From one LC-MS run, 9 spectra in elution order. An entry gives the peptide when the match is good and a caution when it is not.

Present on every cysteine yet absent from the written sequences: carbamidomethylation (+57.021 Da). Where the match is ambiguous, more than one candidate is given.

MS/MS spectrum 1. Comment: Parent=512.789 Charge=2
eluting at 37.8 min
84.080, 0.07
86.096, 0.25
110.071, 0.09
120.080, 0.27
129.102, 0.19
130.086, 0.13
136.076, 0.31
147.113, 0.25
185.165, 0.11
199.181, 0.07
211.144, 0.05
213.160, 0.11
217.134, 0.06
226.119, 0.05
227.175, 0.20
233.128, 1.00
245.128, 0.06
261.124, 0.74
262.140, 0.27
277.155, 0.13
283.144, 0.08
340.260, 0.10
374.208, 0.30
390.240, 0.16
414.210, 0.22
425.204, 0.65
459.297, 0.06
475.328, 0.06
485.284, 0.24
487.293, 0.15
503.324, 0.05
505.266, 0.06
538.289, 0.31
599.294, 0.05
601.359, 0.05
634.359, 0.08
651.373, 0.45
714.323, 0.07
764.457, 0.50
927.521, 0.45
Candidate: M[+15.9949]IIIFAMR[+14.0157]
Certainty: 85%
Peak labels:
84.080, 0.07 n/a
86.096, 0.25 L/I immonium
110.071, 0.09 n/a
120.080, 0.27 F immonium
129.102, 0.19 n/a
130.086, 0.13 n/a
136.076, 0.31 n/a
147.113, 0.25 n/a
185.165, 0.11 n/a
199.181, 0.07 internal II-CO
211.144, 0.05 n/a
213.160, 0.11 n/a
217.134, 0.06 n/a
226.119, 0.05 n/a
227.175, 0.20 internal II
233.128, 1.00 a(2)
245.128, 0.06 n/a
261.124, 0.74 b(2)
262.140, 0.27 n/a
277.155, 0.13 n/a
283.144, 0.08 n/a
340.260, 0.10 internal III
374.208, 0.30 b(3)
390.240, 0.16 n/a
414.210, 0.22 n/a
425.204, 0.65 n/a
459.297, 0.06 a(4)
475.328, 0.06 n/a
485.284, 0.24 n/a
487.293, 0.15 b(4)
503.324, 0.05 n/a
505.266, 0.06 n/a
538.289, 0.31 y(4)
599.294, 0.05 n/a
601.359, 0.05 n/a
634.359, 0.08 b(5)
651.373, 0.45 y(5)
714.323, 0.07 n/a
764.457, 0.50 y(6)
927.521, 0.45 n/a

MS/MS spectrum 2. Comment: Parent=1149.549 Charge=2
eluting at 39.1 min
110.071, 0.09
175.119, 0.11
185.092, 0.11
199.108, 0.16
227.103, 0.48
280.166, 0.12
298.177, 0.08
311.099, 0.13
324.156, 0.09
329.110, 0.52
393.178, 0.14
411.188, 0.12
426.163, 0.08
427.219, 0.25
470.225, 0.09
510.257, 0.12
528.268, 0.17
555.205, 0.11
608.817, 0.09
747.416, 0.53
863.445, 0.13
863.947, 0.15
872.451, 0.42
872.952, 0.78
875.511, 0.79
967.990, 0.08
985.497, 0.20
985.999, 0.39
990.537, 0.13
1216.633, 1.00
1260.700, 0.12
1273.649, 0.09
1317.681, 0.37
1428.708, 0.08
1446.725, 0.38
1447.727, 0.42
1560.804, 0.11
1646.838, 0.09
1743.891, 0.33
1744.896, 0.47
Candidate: [+42.0106]-NGDPEPSIETPEDKPNFTLR
Certainty: 75%
Peak labels:
110.071, 0.09 n/a
175.119, 0.11 y(1)
185.092, 0.11 internal PS
199.108, 0.16 internal TP
227.103, 0.48 internal PE
280.166, 0.12 internal PSI-H2O
298.177, 0.08 internal PSI
311.099, 0.13 b(3)-H2O
324.156, 0.09 internal PEP
329.110, 0.52 b(3)
393.178, 0.14 n/a
411.188, 0.12 internal PEPS
426.163, 0.08 b(4)
427.219, 0.25 internal EPSI
470.225, 0.09 internal PEDK
510.257, 0.12 n/a
528.268, 0.17 internal PSIET
555.205, 0.11 b(5)
608.817, 0.09 y(10)++
747.416, 0.53 y(6)
863.445, 0.13 y(15)-H2O++
863.947, 0.15 y(15)-H2O++ isotope
872.451, 0.42 y(15)++
872.952, 0.78 y(15)++ isotope
875.511, 0.79 y(7)
967.990, 0.08 n/a
985.497, 0.20 y(17)++
985.999, 0.39 y(17)++ isotope
990.537, 0.13 y(8)
1216.633, 1.00 y(10)
1260.700, 0.12 n/a
1273.649, 0.09 n/a
1317.681, 0.37 y(11)
1428.708, 0.08 y(12)-H2O
1446.725, 0.38 y(12)
1447.727, 0.42 y(12) isotope
1560.804, 0.11 n/a
1646.838, 0.09 y(14)
1743.891, 0.33 y(15)
1744.896, 0.47 y(15) isotope

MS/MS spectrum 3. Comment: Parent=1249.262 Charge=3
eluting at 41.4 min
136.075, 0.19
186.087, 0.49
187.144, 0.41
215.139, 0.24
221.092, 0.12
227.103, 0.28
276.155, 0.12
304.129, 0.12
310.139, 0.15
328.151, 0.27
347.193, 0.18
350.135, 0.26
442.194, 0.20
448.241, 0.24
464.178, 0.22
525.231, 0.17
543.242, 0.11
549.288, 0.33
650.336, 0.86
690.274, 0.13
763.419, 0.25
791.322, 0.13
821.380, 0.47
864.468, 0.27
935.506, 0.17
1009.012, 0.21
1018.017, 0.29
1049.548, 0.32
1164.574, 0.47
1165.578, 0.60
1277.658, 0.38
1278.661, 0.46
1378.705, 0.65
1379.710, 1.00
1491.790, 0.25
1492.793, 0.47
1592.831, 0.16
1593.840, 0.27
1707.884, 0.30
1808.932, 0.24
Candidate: TIYGEVGETETYDIAIQTM[+15.9949]HLSQAQKPNFSGGDK as its M+1 isotope
Certainty: 55%
Peak labels:
136.075, 0.19 Y immonium
186.087, 0.49 n/a
187.144, 0.41 a(2)
215.139, 0.24 b(2)
221.092, 0.12 n/a
227.103, 0.28 n/a
276.155, 0.12 n/a
304.129, 0.12 n/a
310.139, 0.15 n/a
328.151, 0.27 n/a
347.193, 0.18 n/a
350.135, 0.26 n/a
442.194, 0.20 n/a
448.241, 0.24 n/a
464.178, 0.22 n/a
525.231, 0.17 n/a
543.242, 0.11 n/a
549.288, 0.33 n/a
650.336, 0.86 n/a
690.274, 0.13 n/a
763.419, 0.25 n/a
791.322, 0.13 n/a
821.380, 0.47 y(8)
864.468, 0.27 n/a
935.506, 0.17 n/a
1009.012, 0.21 n/a
1018.017, 0.29 n/a
1049.548, 0.32 n/a
1164.574, 0.47 n/a
1165.578, 0.60 n/a
1277.658, 0.38 n/a
1278.661, 0.46 n/a
1378.705, 0.65 n/a
1379.710, 1.00 n/a
1491.790, 0.25 n/a
1492.793, 0.47 n/a
1592.831, 0.16 n/a
1593.840, 0.27 n/a
1707.884, 0.30 n/a
1808.932, 0.24 n/a

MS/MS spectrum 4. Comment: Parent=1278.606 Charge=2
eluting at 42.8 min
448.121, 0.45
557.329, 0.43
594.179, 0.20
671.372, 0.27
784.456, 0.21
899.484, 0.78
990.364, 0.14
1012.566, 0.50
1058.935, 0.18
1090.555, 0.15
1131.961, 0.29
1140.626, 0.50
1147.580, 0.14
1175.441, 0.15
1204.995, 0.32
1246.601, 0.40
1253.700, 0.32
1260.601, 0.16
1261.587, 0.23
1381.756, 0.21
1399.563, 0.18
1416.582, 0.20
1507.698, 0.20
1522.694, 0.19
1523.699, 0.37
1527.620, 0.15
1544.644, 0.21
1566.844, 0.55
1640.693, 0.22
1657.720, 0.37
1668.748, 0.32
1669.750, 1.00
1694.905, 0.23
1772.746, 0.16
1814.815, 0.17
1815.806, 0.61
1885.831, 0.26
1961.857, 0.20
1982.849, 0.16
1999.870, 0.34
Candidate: M[+15.9949]DNNQN[+0.9840]QQGQQLQIDLNPEIAK
Certainty: 30%
Next best: M[+15.9949]DNN[+0.9840]QNQQGQQLQIDLNPEIAK (25%); M[+15.9949]DN[+0.9840]NQNQQGQQLQIDLNPEIAK (15%); M[+15.9949]DNNQ[+0.9840]NQQGQQLQIDLNPEIAK (10%)
Peak labels for the leading candidate:
448.121, 0.45 n/a
557.329, 0.43 y(5)
594.179, 0.20 n/a
671.372, 0.27 y(6)
784.456, 0.21 y(7)
899.484, 0.78 y(8)
990.364, 0.14 b(8)
1012.566, 0.50 y(9)
1058.935, 0.18 n/a
1090.555, 0.15 y(19)++
1131.961, 0.29 n/a
1140.626, 0.50 y(10)
1147.580, 0.14 y(20)++
1175.441, 0.15 b(10)
1204.995, 0.32 n/a
1246.601, 0.40 parent-CH4SO++
1253.700, 0.32 y(11)
1260.601, 0.16 n/a
1261.587, 0.23 n/a
1381.756, 0.21 y(12)
1399.563, 0.18 b(12)-NH3
1416.582, 0.20 b(12)
1507.698, 0.20 n/a
1522.694, 0.19 n/a
1523.699, 0.37 n/a
1527.620, 0.15 b(13)-NH3
1544.644, 0.21 b(13)
1566.844, 0.55 y(14)
1640.693, 0.22 b(14)-NH3
1657.720, 0.37 b(14)
1668.748, 0.32 n/a
1669.750, 1.00 n/a
1694.905, 0.23 y(15)
1772.746, 0.16 b(15)
1814.815, 0.17 n/a
1815.806, 0.61 n/a
1885.831, 0.26 b(16)
1961.857, 0.20 n/a
1982.849, 0.16 b(17)-NH3
1999.870, 0.34 b(17)

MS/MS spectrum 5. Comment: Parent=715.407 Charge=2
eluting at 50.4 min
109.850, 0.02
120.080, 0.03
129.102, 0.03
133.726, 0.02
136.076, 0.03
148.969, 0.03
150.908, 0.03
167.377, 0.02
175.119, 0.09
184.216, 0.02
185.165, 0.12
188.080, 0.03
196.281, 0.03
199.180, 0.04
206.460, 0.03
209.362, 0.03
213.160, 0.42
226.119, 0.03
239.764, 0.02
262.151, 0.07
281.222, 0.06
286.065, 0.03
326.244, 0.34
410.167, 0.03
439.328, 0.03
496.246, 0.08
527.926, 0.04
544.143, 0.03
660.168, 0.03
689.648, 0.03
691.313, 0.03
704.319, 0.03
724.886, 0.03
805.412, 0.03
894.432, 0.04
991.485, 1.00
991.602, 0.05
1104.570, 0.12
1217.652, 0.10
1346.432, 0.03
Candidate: VLLIPNE[+14.0157]ISFDR
Certainty: 25%
Next best: VLLIPNEISFD[+14.0157]R (10%)
Peak labels for the leading candidate:
109.850, 0.02 n/a
120.080, 0.03 F immonium
129.102, 0.03 n/a
133.726, 0.02 n/a
136.076, 0.03 n/a
148.969, 0.03 n/a
150.908, 0.03 n/a
167.377, 0.02 n/a
175.119, 0.09 y(1)
184.216, 0.02 n/a
185.165, 0.12 a(2)
188.080, 0.03 n/a
196.281, 0.03 n/a
199.180, 0.04 n/a
206.460, 0.03 n/a
209.362, 0.03 n/a
213.160, 0.42 b(2)
226.119, 0.03 n/a
239.764, 0.02 n/a
262.151, 0.07 n/a
281.222, 0.06 n/a
286.065, 0.03 n/a
326.244, 0.34 b(3)
410.167, 0.03 n/a
439.328, 0.03 b(4)
496.246, 0.08 y(8)++
527.926, 0.04 n/a
544.143, 0.03 n/a
660.168, 0.03 n/a
689.648, 0.03 n/a
691.313, 0.03 n/a
704.319, 0.03 n/a
724.886, 0.03 n/a
805.412, 0.03 n/a
894.432, 0.04 y(7)
991.485, 1.00 y(8)
991.602, 0.05 n/a
1104.570, 0.12 y(9)
1217.652, 0.10 y(10)
1346.432, 0.03 n/a

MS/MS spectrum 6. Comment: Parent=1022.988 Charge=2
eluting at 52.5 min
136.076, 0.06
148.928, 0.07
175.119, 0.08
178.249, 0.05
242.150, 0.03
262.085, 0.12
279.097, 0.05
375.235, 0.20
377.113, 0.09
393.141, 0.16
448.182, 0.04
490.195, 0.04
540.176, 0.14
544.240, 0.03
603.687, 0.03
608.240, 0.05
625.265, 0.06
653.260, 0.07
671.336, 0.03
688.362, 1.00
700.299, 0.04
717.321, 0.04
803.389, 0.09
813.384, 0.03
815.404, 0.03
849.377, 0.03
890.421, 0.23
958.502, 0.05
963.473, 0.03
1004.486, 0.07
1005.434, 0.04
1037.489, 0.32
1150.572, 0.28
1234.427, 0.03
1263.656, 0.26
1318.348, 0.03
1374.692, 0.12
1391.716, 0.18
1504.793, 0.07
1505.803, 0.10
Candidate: YDNM[+15.9949]IQLLFSDPTDSLR as its M+1 isotope
Certainty: 99%
Peak labels:
136.076, 0.06 Y immonium
148.928, 0.07 n/a
175.119, 0.08 y(1)
178.249, 0.05 n/a
242.150, 0.03 internal IQ
262.085, 0.12 internal NM[+15.9949]
279.097, 0.05 b(2)
375.235, 0.20 y(3)
377.113, 0.09 internal DNM[+15.9949]
393.141, 0.16 b(3)
448.182, 0.04 n/a
490.195, 0.04 internal DNM[+15.9949]I
540.176, 0.14 b(4)
544.240, 0.03 n/a
603.687, 0.03 n/a
608.240, 0.05 n/a
625.265, 0.06 a(5)
653.260, 0.07 b(5)
671.336, 0.03 y(6)-NH3
688.362, 1.00 y(6)
700.299, 0.04 n/a
717.321, 0.04 b(6)-CH4SO
803.389, 0.09 y(7)
813.384, 0.03 n/a
815.404, 0.03 n/a
849.377, 0.03 n/a
890.421, 0.23 y(8)
958.502, 0.05 n/a
963.473, 0.03 n/a
1004.486, 0.07 n/a
1005.434, 0.04 n/a
1037.489, 0.32 y(9)
1150.572, 0.28 y(10)
1234.427, 0.03 n/a
1263.656, 0.26 y(11)
1318.348, 0.03 n/a
1374.692, 0.12 y(12)-NH3
1391.716, 0.18 y(12)
1504.793, 0.07 y(13)
1505.803, 0.10 y(13) isotope

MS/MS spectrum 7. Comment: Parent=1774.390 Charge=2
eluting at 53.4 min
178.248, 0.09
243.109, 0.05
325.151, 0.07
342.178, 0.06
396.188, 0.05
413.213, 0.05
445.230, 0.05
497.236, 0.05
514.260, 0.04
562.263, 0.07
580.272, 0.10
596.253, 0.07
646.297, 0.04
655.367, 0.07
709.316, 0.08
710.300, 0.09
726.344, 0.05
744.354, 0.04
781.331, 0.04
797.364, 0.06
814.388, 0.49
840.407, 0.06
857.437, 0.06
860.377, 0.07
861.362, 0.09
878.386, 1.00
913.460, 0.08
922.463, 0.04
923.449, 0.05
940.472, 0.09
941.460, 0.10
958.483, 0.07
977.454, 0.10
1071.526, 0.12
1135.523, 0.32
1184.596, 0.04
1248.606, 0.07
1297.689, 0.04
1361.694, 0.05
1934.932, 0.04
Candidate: QNVATTELTPTETLLSATNAELIGTVPANNM[+15.9949]MGK as its M+1 isotope
Certainty: 50%
Next best: QNVATTELTPTETLLSATNAELIGTVPANNMM[+15.9949]GK as its M+1 isotope (40%)
Peak labels for the leading candidate:
178.248, 0.09 n/a
243.109, 0.05 b(2)
325.151, 0.07 b(3)-NH3
342.178, 0.06 b(3)
396.188, 0.05 b(4)-NH3
413.213, 0.05 b(4)
445.230, 0.05 internal TTEL
497.236, 0.05 b(5)-NH3
514.260, 0.04 b(5)
562.263, 0.07 n/a
580.272, 0.10 n/a
596.253, 0.07 y(5)
646.297, 0.04 y(6)-CH4SO
655.367, 0.07 internal PTETLL
709.316, 0.08 n/a
710.300, 0.09 y(6)
726.344, 0.05 b(7)-H2O
744.354, 0.04 b(7)
781.331, 0.04 y(7)
797.364, 0.06 n/a
814.388, 0.49 y(8)-CH4SO
840.407, 0.06 b(8)-NH3
857.437, 0.06 b(8)
860.377, 0.07 n/a
861.362, 0.09 y(8)-NH3
878.386, 1.00 y(8)
913.460, 0.08 y(9)-CH4SO
922.463, 0.04 n/a
923.449, 0.05 n/a
940.472, 0.09 b(9)-H2O
941.460, 0.10 b(9)-NH3
958.483, 0.07 b(9)
977.454, 0.10 y(9)
1071.526, 0.12 y(11)-CH4SO
1135.523, 0.32 y(11)
1184.596, 0.04 n/a
1248.606, 0.07 y(12)
1297.689, 0.04 y(13)-CH4SO
1361.694, 0.05 y(13)
1934.932, 0.04 y(19)

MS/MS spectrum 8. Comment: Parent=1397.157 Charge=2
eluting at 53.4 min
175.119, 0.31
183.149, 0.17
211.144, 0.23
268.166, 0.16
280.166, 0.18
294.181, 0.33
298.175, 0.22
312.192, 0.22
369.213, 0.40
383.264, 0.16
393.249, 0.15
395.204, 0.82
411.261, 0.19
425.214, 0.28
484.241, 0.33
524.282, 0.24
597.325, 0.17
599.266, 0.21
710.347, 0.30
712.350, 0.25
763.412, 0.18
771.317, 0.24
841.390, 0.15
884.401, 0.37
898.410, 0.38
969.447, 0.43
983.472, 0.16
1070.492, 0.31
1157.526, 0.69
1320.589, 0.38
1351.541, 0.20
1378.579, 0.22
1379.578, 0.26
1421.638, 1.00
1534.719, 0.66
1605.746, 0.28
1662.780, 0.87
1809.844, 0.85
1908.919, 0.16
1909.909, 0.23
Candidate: IPTVADN[+0.9840]GDVFGAITYSTAGMGEVSYR as its M+1 isotope
Certainty: 90%
Peak labels:
175.119, 0.31 y(1)
183.149, 0.17 a(2)
211.144, 0.23 b(2)
268.166, 0.16 n/a
280.166, 0.18 internal PTV-H2O
294.181, 0.33 b(3)-H2O
298.175, 0.22 internal PTV
312.192, 0.22 b(3)
369.213, 0.40 internal PTVA
383.264, 0.16 a(4)
393.249, 0.15 b(4)-H2O
395.204, 0.82 n/a
411.261, 0.19 b(4)
425.214, 0.28 y(3)
484.241, 0.33 internal PTVAD
524.282, 0.24 y(4)
597.325, 0.17 b(6)
599.266, 0.21 internal PTVADN[+0.9840]
710.347, 0.30 y(6)
712.350, 0.25 b(7)
763.412, 0.18 n/a
771.317, 0.24 n/a
841.390, 0.15 y(7)
884.401, 0.37 b(9)
898.410, 0.38 y(8)
969.447, 0.43 y(9)
983.472, 0.16 b(10)
1070.492, 0.31 y(10)
1157.526, 0.69 y(11)
1320.589, 0.38 y(12)
1351.541, 0.20 n/a
1378.579, 0.22 n/a
1379.578, 0.26 n/a
1421.638, 1.00 y(13)
1534.719, 0.66 y(14)
1605.746, 0.28 y(15)
1662.780, 0.87 y(16)
1809.844, 0.85 y(17)
1908.919, 0.16 y(18)
1909.909, 0.23 y(18) isotope

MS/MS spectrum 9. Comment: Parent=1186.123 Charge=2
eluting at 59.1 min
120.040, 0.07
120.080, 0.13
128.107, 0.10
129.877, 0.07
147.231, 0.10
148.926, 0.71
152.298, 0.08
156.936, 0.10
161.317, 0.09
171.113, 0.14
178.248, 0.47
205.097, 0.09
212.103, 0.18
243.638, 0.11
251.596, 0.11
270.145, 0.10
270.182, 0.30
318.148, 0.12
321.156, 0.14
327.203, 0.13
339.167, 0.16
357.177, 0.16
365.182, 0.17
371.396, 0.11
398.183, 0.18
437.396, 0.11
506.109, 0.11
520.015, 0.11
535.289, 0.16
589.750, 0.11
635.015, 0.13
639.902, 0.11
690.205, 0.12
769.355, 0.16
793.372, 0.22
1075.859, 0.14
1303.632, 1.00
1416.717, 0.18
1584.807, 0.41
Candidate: VAVVGM[+15.9949]LTPAIPNWLEEGLW[+31.9898]K
Certainty: 40%
Peak labels:
120.040, 0.07 n/a
120.080, 0.13 n/a
128.107, 0.10 n/a
129.877, 0.07 n/a
147.231, 0.10 n/a
148.926, 0.71 n/a
152.298, 0.08 n/a
156.936, 0.10 n/a
161.317, 0.09 n/a
171.113, 0.14 b(2)
178.248, 0.47 n/a
205.097, 0.09 n/a
212.103, 0.18 n/a
243.638, 0.11 n/a
251.596, 0.11 n/a
270.145, 0.10 internal TPA
270.182, 0.30 b(3)
318.148, 0.12 internal GM[+15.9949]L
321.156, 0.14 n/a
327.203, 0.13 internal AVVG
339.167, 0.16 n/a
357.177, 0.16 n/a
365.182, 0.17 y(2)
371.396, 0.11 n/a
398.183, 0.18 internal PNW
437.396, 0.11 n/a
506.109, 0.11 n/a
520.015, 0.11 n/a
535.289, 0.16 y(4)
589.750, 0.11 n/a
635.015, 0.13 n/a
639.902, 0.11 n/a
690.205, 0.12 n/a
769.355, 0.16 internal PNWLEE
793.372, 0.22 y(6)
1075.859, 0.14 n/a
1303.632, 1.00 y(10)
1416.717, 0.18 y(11)
1584.807, 0.41 y(13)

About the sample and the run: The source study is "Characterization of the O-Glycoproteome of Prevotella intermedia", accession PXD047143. The sample was prepared from Prevotella intermedia ATCC 25611 = DSM 20706. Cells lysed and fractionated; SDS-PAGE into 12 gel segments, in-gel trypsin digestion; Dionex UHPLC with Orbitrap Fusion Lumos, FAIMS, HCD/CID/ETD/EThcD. Experimental condition: strain: ATCC 25611. Protein digestion was performed with trypsin. Instrument | Orbitrap Fusion Lumos.